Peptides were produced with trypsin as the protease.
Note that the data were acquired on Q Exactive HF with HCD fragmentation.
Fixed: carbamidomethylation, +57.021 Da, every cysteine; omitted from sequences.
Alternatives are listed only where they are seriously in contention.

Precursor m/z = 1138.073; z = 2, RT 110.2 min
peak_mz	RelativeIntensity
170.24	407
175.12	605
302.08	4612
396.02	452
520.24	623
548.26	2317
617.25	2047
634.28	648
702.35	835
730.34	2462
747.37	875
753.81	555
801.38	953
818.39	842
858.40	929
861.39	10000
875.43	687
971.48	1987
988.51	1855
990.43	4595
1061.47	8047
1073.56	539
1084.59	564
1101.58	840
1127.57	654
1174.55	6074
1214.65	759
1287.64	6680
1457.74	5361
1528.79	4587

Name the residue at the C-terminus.
It is arginine (R).

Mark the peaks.
y1 175.12; b5 520.24; y4 548.26; b6-17 617.25; b6 634.28; b7-17 730.34; b7 747.37; b8-17 801.38; b9-17 858.40; y7 861.39; b9 875.43; y18(2+) 971.48; b10 988.51; y8 990.43; y9 1061.47; b11 1101.58; y10 1174.55; y11 1287.64; y13 1457.74; y14 1528.79

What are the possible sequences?
LGYADNLAGLLIAEPTDNMQR (99%)